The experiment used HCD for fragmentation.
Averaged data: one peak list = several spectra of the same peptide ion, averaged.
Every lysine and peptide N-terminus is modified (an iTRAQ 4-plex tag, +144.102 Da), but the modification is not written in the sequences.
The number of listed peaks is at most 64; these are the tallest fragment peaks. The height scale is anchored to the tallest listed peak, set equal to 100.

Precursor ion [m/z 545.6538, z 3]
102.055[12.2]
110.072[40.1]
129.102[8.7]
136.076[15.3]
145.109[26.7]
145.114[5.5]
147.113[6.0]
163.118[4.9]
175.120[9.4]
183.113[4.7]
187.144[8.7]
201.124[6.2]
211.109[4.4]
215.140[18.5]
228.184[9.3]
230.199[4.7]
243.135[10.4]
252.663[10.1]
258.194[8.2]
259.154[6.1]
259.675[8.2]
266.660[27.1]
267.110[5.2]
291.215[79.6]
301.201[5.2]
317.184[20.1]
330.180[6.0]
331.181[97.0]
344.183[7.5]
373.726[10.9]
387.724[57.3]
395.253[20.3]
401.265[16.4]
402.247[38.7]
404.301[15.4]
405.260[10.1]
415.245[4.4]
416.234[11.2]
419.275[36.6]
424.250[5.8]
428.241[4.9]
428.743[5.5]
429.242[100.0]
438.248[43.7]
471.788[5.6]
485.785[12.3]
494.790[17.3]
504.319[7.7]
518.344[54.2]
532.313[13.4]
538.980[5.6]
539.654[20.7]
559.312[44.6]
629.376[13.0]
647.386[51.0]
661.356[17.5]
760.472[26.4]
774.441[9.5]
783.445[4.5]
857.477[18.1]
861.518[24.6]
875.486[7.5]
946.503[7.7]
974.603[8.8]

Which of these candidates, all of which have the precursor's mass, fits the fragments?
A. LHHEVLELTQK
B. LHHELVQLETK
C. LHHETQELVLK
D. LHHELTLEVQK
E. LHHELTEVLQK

Answer: D

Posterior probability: 99%
Fragment annotation: 429.242 b6-H2O^2; 331.181 b4^2; 291.215 y1; 387.724 b5^2; 518.344 y3; 647.386 y4; 559.312 b8^2; 438.248 b6^2; 110.072 imm(H); 402.247 y2-NH3; 419.275 y2; 266.660 b3^2; 145.109 whole tag; 760.472 y5; 861.518 y6; 539.654 prec-H2O^3; 395.253 b2; 215.140 int. LT; 857.477 b6-H2O; 661.356 b4; 494.790 b7^2; 401.265 y2-H2O; 532.313 b3; 629.376 y4-H2O; 485.785 b7-H2O^2; 102.055 imm(E); 243.135 int. EL; 774.441 b5; 974.603 y7; 187.144 int. LT-CO; 258.194 b1; 259.675 y3^2; 504.319 a3; 344.183 int. ELT; 875.486 b6; 267.110 int. HE; 230.199 a1